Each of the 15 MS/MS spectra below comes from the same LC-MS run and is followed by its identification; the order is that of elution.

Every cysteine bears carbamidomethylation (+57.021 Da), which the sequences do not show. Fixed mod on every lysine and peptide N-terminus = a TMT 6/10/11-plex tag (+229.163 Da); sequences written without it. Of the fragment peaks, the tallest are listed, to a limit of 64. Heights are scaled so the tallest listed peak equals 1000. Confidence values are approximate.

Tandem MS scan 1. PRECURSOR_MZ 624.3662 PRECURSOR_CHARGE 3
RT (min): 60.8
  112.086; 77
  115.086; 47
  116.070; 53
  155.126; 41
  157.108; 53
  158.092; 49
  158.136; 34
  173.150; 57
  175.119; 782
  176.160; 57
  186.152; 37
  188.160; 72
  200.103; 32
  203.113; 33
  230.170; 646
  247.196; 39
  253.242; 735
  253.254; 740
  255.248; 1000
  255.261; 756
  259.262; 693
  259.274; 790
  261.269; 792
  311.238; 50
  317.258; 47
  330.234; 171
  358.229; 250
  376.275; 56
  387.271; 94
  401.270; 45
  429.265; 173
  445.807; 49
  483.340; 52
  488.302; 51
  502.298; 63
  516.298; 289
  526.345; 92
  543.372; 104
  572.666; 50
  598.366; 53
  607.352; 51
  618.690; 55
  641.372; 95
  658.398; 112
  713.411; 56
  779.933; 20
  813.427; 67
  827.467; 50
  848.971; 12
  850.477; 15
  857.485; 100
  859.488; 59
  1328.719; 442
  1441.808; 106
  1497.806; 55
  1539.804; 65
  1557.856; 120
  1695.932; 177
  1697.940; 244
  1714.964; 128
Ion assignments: 175.119 (y1), 543.372 (y4), 658.398 (y5), 358.229 (b1), 429.265 (b2), 516.298 (b3), 607.352 (b7++), 1328.719 (b8), 1441.808 (b9), 157.108 (y1-H2O), 158.092 (y1-NH3), 526.345 (y4-NH3), 641.372 (y5-NH3), 713.411 (y10-NH3++), 330.234 (a1), 401.270 (a2), 488.302 (a3), 618.690 (precursor-NH3+++), 813.427 (internal-PQKDD), 112.086 (immonium R-NH3), 230.170 (whole tag)
Sequences that fit:
* QASPQKDDLVRR, 0.99
Intensity explained: 33%
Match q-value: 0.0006

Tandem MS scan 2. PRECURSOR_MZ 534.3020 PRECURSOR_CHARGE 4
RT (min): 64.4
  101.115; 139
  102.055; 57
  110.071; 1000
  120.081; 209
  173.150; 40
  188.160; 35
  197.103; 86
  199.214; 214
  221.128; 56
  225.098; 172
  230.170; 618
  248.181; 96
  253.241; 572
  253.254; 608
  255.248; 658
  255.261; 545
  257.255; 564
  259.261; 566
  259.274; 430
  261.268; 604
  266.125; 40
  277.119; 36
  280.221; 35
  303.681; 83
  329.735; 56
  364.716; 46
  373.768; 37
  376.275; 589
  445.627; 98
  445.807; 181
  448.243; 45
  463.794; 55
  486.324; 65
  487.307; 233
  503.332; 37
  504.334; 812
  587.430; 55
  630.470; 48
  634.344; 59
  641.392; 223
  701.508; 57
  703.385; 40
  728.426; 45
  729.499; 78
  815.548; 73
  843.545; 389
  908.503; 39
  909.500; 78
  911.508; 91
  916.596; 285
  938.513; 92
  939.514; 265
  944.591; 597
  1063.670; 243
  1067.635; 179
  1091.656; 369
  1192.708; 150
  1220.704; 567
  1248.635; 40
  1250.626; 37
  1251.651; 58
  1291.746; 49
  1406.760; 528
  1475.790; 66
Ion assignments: 376.275 (y1), 504.334 (y2), 641.392 (y3), 728.426 (y4), 364.716 (y4++), 587.430 (b1), 329.735 (b2++), 729.499 (b3), 843.545 (b4), 944.591 (b5), 1091.656 (b6), 1220.704 (b7), 1291.746 (b8), 1406.760 (b9), 486.324 (y2-H2O), 487.307 (y2-NH3), 463.794 (b5-H2O++), 1475.790 (b10-H2O), 630.470 (a2), 701.508 (a3), 815.548 (a4), 916.596 (a5), 1063.670 (a6), 1192.708 (a7), 197.103 (internal-SH-CO), 225.098 (internal-SH), 266.125 (internal-HQ), 277.119 (internal-FE), 102.055 (immonium E), 110.071 (immonium H), 120.081 (immonium F), 230.170 (whole tag)
Sequences that fit:
* KAANTFEADSHQK, 0.99
Intensity explained: 54%
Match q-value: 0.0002

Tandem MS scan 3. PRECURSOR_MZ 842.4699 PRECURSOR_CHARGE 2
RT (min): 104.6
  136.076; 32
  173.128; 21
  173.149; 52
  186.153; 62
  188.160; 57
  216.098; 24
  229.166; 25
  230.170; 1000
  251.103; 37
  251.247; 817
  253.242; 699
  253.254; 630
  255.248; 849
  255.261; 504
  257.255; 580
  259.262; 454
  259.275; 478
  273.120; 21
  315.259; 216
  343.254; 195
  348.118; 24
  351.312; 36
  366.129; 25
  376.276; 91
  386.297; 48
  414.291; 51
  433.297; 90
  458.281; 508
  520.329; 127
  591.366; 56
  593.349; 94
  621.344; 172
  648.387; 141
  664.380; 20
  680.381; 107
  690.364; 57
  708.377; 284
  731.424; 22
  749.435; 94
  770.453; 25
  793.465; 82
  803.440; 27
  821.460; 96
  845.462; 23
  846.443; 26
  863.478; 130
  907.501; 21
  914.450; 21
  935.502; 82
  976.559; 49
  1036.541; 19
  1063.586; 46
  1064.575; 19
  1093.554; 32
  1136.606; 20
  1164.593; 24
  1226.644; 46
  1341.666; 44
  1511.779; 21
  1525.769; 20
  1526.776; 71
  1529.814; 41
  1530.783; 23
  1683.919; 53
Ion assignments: 376.276 (y1), 433.297 (y2), 520.329 (y3), 591.366 (y4), 648.387 (y5), 749.435 (y6), 863.478 (y7), 976.559 (y8), 1063.586 (y9), 343.254 (b1), 458.281 (b2), 621.344 (b3), 708.377 (b4), 821.460 (b5), 935.502 (b6), 1036.541 (b7), 731.424 (y6-H2O), 845.462 (y7-H2O), 846.443 (y7-NH3), 690.364 (b4-H2O), 315.259 (a1), 593.349 (a3), 680.381 (a4), 793.465 (a5), 1683.919 (precursor), 216.098 (internal-GAS), 273.120 (internal-NTG), 348.118 (internal-DYS-H2O), 366.129 (internal-DYS), 136.076 (immonium Y), 230.170 (whole tag)
Sequences that fit:
* IDYSINTGASGK, 0.99
Intensity explained: 40%
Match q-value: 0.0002

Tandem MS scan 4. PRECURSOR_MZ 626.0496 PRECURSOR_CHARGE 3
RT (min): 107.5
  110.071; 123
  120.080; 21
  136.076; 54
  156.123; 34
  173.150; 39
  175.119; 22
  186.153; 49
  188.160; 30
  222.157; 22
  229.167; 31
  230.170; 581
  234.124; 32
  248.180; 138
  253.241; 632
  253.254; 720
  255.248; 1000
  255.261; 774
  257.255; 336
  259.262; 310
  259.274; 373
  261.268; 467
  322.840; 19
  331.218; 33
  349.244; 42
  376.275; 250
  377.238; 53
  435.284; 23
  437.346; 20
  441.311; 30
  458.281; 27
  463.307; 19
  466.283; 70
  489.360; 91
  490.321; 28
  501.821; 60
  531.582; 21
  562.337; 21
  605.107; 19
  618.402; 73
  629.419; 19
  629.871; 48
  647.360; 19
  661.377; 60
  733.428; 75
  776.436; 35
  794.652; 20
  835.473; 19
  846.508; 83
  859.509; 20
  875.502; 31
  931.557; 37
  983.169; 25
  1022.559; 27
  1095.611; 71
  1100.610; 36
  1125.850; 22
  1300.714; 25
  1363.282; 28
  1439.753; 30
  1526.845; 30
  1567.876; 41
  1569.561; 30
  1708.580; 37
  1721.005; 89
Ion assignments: 376.275 (y1), 489.360 (y2), 618.402 (y3), 733.428 (y4), 846.508 (y5), 331.218 (b1), 931.557 (b4), 466.283 (b4++), 629.871 (b7++), 230.170 (whole tag)
Sequences that fit:
* TKENVLDEIK, 0.90
Intensity explained: 18%
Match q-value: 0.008

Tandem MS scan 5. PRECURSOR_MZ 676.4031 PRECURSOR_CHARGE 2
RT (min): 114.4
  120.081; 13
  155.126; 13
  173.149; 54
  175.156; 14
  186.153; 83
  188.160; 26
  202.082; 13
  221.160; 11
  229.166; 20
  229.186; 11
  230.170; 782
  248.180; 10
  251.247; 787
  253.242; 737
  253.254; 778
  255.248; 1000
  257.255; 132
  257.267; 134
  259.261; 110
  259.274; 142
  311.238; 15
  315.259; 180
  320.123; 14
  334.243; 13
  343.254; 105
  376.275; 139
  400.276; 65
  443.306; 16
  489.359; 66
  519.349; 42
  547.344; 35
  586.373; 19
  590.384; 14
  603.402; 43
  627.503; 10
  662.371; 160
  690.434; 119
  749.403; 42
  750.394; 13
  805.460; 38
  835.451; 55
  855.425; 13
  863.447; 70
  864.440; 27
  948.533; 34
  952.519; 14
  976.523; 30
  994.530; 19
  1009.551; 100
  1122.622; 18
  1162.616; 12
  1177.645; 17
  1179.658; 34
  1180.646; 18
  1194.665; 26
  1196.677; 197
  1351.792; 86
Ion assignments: 376.275 (y1), 489.359 (y2), 603.402 (y3), 690.434 (y4), 805.460 (y5), 1009.551 (y7), 343.254 (b1), 400.276 (b2), 547.344 (b3), 662.371 (b4), 749.403 (b5), 863.447 (b6), 976.523 (b7), 586.373 (y3-NH3), 315.259 (a1), 519.349 (a3), 835.451 (a6), 948.533 (a7), 1351.792 (precursor), 120.081 (immonium F), 230.170 (whole tag)
Sequences that fit:
* IGFDSNLK, 0.99
Intensity explained: 33%
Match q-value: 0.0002

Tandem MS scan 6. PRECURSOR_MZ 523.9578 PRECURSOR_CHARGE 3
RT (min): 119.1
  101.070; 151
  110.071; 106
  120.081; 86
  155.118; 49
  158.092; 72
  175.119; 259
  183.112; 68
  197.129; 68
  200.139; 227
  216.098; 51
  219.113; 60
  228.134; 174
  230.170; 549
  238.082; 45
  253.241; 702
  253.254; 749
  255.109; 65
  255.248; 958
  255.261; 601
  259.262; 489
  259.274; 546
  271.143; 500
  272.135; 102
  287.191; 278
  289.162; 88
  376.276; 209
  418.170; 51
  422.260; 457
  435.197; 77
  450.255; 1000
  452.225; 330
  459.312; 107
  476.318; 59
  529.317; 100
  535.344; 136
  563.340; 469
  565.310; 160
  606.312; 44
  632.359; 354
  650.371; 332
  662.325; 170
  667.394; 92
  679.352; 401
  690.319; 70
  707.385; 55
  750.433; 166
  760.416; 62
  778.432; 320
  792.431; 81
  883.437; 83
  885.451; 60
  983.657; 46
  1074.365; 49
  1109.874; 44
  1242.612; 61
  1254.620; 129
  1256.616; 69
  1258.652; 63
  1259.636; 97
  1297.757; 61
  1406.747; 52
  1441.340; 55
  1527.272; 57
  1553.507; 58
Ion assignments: 175.119 (y1), 289.162 (y2), 452.225 (y3), 565.310 (y4), 679.352 (y5), 792.431 (y6), 287.191 (b1), 450.255 (b2), 563.340 (b3), 650.371 (b4), 778.432 (b5), 158.092 (y1-NH3), 272.135 (y2-NH3), 435.197 (y3-NH3), 662.325 (y5-NH3), 632.359 (b4-H2O), 760.416 (b5-H2O), 422.260 (a2), 535.344 (a3), 750.433 (a5), 101.070 (immonium Q), 230.170 (whole tag)
Sequences that fit:
* GYISQLNIYNR, 0.99
Intensity explained: 45%
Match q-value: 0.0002

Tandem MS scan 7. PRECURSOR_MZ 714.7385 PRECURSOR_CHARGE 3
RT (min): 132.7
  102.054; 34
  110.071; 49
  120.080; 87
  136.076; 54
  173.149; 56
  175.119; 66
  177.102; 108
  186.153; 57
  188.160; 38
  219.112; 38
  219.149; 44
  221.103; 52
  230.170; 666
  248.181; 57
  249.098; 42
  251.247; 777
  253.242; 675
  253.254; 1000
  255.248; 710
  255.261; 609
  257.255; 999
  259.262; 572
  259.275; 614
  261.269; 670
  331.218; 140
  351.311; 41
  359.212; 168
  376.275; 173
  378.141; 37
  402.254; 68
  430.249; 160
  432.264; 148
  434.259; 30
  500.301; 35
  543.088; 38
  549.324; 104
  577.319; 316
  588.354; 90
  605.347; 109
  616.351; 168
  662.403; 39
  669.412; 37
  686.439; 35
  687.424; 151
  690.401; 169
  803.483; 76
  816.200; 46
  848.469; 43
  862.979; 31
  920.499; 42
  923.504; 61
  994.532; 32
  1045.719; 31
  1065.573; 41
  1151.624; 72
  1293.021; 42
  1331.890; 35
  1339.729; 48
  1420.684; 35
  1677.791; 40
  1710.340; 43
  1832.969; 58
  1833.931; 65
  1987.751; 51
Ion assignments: 376.275 (y1), 605.347 (y3), 1339.729 (y7), 359.212 (b1), 430.249 (b2), 577.319 (b3), 690.401 (b4), 803.483 (b5), 1065.573 (b7), 848.469 (y10-NH3++), 331.218 (a1), 402.254 (a2), 549.324 (a3), 662.403 (a4), 102.054 (immonium E), 120.080 (immonium F), 230.170 (whole tag)
Sequences that fit:
* EAFIIFDKDNDK, 0.99
Intensity explained: 22%
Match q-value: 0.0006

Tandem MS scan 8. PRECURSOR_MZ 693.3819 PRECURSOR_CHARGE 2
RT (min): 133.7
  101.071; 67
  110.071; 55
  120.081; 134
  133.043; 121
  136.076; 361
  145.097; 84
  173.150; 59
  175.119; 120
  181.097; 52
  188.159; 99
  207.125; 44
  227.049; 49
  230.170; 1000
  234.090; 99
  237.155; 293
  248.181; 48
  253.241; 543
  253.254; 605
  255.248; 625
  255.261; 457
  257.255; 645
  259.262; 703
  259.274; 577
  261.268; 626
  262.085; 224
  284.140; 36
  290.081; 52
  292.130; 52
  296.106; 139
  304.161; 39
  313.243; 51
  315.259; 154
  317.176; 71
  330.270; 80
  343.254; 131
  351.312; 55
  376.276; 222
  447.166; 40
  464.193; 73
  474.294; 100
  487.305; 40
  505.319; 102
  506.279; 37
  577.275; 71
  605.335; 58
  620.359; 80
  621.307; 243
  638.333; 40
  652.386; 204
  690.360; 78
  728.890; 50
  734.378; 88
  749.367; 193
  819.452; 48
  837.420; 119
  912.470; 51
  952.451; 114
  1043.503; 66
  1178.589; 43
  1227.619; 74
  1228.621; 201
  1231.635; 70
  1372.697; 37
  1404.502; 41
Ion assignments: 376.276 (y1), 505.319 (y2), 652.386 (y3), 912.470 (y5), 1043.503 (y6), 343.254 (b1), 474.294 (b2), 605.335 (b3), 734.378 (b4), 487.305 (y2-H2O), 315.259 (a1), 120.081 (immonium F), 230.170 (whole tag)
Sequences that fit:
* IMMEFEK, 0.90
Intensity explained: 21%
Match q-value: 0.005

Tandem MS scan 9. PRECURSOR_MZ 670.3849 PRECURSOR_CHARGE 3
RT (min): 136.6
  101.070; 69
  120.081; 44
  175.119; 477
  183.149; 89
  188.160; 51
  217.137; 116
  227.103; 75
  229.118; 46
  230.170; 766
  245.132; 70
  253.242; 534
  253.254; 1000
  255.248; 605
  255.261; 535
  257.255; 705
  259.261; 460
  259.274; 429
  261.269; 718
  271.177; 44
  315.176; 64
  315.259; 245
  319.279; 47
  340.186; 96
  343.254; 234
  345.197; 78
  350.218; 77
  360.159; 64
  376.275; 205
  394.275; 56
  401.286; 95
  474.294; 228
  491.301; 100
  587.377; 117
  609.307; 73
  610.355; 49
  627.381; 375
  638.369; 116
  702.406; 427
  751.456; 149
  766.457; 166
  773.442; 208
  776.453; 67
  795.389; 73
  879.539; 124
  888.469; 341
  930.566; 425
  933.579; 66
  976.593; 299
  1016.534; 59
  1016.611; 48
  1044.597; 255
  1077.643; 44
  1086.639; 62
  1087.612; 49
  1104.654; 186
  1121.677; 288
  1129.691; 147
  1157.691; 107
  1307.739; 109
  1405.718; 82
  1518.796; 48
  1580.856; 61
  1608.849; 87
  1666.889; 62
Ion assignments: 175.119 (y1), 401.286 (y3), 627.381 (y5), 1121.677 (y9), 1307.739 (y11), 1666.889 (y14), 343.254 (b1), 474.294 (b2), 587.377 (b3), 702.406 (b4), 773.442 (b5), 888.469 (b6), 1016.534 (b7), 1608.849 (b12), 271.177 (y2-NH3), 610.355 (y5-NH3), 766.457 (y6-NH3), 879.539 (y7-NH3), 976.593 (y8-NH3), 1104.654 (y9-NH3), 315.259 (a1), 1580.856 (a12), 340.186 (internal-PEL), 360.159 (internal-MLD), 101.070 (immonium Q), 230.170 (whole tag)
Sequences that fit:
* IMLDADQPIRPELLR, 0.99
Intensity explained: 40%
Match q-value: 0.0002

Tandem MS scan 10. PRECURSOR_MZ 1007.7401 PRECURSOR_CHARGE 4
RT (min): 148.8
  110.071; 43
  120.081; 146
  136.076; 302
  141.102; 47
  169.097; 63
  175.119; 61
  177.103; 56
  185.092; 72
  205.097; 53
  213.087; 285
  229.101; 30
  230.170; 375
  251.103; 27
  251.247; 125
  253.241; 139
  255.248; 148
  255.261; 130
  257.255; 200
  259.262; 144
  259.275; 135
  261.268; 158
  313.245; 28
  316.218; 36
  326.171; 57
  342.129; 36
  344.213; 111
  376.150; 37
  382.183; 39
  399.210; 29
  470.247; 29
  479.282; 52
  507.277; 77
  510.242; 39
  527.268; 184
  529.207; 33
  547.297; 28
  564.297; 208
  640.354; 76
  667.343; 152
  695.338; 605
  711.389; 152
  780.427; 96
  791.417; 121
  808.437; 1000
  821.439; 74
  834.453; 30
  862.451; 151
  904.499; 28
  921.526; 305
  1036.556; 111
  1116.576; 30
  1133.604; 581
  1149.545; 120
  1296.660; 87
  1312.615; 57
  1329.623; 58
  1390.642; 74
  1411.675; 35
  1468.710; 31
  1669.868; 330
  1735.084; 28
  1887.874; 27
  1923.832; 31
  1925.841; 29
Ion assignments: 175.119 (y1), 399.210 (y3), 470.247 (y4), 527.268 (y5), 640.354 (y6), 711.389 (y7), 921.526 (y9), 1036.556 (y10), 1133.604 (y11), 1296.660 (y12), 1468.710 (y14), 344.213 (b1), 507.277 (b2), 564.297 (b3), 695.338 (b4), 1149.545 (b8), 1312.615 (b9), 1669.868 (b10), 382.183 (y3-NH3), 510.242 (y5-NH3), 791.417 (y8-NH3), 904.499 (y9-NH3), 1116.576 (y11-NH3), 316.218 (a1), 479.282 (a2), 667.343 (a4), 141.102 (internal-PA-CO), 169.097 (internal-PA), 177.103 (internal-GF-CO), 185.092 (internal-PD-CO), 205.097 (internal-GF), 213.087 (internal-PD), 229.101 (internal-PM), 326.171 (internal-PDL), 342.129 (internal-PED), 376.150 (internal-DYP), 529.207 (internal-PMAND), 547.297 (internal-PAIGAH), 862.451 (internal-PEDYK), 110.071 (immonium H), 120.081 (immonium F), 136.076 (immonium Y), 230.170 (whole tag)
Sequences that fit:
* NYGMIPEDYKPMANDGTGFGDYPDLPAIGAHSR, 0.99
Intensity explained: 67%
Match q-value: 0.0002

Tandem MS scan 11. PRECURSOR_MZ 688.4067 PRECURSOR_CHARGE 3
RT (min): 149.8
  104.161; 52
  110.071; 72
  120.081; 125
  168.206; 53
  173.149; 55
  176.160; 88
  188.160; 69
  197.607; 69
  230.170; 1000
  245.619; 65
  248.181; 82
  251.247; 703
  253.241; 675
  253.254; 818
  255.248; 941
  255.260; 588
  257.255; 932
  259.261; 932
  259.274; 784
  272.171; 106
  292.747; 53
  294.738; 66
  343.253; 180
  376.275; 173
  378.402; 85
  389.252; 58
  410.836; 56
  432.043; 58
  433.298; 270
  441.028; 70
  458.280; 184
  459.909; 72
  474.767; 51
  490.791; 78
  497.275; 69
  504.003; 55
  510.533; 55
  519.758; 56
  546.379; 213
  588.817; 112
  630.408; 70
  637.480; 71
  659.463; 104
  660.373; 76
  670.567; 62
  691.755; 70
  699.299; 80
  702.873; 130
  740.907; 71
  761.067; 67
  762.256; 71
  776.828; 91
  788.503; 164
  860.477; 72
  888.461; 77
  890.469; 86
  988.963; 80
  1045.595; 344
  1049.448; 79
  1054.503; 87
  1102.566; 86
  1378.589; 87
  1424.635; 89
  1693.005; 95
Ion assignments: 376.275 (y1), 433.298 (y2), 546.379 (y3), 659.463 (y4), 788.503 (y5), 343.253 (b1), 458.280 (b2), 1045.595 (b5), 588.817 (b6++), 702.873 (b8++), 230.170 (whole tag)
Sequences that fit:
* LDKDDMVELLGK, 0.90
Intensity explained: 23%
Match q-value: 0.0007

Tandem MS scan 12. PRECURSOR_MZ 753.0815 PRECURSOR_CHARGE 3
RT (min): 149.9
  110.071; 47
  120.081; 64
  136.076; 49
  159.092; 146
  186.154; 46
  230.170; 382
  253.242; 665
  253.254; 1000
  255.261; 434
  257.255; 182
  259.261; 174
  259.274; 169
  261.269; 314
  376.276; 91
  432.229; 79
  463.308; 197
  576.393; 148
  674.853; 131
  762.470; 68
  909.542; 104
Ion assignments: 376.276 (y1), 463.308 (y2), 576.393 (y3), 762.470 (y4), 909.542 (y5), 432.229 (b2), 674.853 (b8++), 120.081 (immonium F), 159.092 (immonium W), 230.170 (whole tag)
Sequences that fit:
* SDKTDDLDFWLSK, 0.99
Intensity explained: 31%
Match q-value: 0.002

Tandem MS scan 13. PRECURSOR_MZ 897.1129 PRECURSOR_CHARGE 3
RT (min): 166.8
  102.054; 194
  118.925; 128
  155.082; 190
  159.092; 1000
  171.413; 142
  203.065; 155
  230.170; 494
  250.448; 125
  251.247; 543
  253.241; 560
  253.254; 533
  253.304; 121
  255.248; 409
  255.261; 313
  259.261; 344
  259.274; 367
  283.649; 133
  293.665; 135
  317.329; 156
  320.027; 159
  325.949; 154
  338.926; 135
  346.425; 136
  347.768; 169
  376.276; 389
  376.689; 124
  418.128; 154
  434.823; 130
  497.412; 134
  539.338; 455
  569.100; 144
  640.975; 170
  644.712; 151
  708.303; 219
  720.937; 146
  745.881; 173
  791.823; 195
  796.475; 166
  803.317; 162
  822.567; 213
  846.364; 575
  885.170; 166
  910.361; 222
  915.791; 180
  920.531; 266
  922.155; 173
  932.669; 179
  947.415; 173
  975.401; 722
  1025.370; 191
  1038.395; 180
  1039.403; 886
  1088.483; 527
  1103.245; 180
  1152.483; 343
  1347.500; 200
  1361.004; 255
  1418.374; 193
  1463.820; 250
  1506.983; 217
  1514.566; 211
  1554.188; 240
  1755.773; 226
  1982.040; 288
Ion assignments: 376.276 (y1), 539.338 (y2), 920.531 (y6), 1982.040 (y16), 708.303 (b4), 910.361 (b6), 1039.403 (b7), 1152.483 (b8), 846.364 (b6-CH4SO), 975.401 (b7-CH4SO), 1088.483 (b8-CH4SO), 102.054 (immonium E), 159.092 (immonium W), 230.170 (whole tag)
Sequences that fit:
* M[+15.9949]SDESDEIWAGVGFGPNIYK, 0.90
Intensity explained: 39%
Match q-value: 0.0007

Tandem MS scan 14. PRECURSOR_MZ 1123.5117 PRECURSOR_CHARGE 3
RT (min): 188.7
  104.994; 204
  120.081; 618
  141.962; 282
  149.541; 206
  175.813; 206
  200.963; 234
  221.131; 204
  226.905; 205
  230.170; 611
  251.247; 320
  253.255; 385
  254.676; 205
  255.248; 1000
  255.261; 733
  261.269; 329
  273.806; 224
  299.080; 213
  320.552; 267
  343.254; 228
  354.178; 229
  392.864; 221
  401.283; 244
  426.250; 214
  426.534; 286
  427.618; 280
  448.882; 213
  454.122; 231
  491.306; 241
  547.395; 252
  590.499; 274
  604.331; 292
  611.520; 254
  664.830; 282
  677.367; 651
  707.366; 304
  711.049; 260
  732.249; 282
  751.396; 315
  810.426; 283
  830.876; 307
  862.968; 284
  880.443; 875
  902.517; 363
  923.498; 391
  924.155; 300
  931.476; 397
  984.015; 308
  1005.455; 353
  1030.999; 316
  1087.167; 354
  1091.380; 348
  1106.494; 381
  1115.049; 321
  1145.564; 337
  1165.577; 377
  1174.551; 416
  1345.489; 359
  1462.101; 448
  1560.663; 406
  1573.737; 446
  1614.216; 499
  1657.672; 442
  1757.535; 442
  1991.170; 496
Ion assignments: 491.306 (y2), 677.367 (y4), 923.498 (y6), 343.254 (b1), 604.331 (b3), 751.396 (b4), 880.443 (b5), 120.081 (immonium F), 230.170 (whole tag)
Sequences that fit:
* ICTFEPPSDGCFFEGDGNWFVGEDK, 0.90
Intensity explained: 19%
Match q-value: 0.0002

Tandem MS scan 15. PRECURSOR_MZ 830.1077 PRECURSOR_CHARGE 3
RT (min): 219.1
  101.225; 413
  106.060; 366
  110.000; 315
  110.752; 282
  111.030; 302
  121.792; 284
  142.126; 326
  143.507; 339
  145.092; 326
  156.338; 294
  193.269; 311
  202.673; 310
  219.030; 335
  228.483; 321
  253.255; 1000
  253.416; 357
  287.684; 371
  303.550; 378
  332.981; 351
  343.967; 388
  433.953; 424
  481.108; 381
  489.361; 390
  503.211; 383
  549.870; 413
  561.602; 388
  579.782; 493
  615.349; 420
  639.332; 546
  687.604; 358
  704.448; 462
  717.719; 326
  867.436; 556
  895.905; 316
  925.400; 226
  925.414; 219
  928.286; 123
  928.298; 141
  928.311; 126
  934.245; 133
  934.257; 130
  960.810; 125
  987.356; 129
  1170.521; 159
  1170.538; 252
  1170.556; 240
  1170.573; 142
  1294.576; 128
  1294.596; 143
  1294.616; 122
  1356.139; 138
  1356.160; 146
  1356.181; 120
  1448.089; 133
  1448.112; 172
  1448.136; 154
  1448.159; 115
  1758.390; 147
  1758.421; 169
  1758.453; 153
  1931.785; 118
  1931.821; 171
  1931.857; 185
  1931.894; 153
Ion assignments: 489.361 (y2), 704.448 (y4), 639.332 (b3), 867.436 (b5), 1170.556 (b8)
Sequences that fit:
* FDFLDSTDIECVLTNIK, 0.90
Intensity explained: 12%
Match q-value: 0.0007

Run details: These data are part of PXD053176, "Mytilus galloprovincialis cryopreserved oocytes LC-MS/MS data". Species: Mytilus galloprovincialis. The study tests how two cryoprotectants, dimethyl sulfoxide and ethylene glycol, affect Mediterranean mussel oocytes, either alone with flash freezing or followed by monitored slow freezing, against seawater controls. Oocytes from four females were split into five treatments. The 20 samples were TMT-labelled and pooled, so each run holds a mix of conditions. Experimental condition: material: oocytes; multiplexed conditions: seawater control, DMSO 1.5 M, ethylene glycol 1.5 M, each cryoprotectant with flash freezing or monitored slow freezing; fraction: 5. Digested with trypsin. Acquisition was done on LTQ Orbitrap Elite.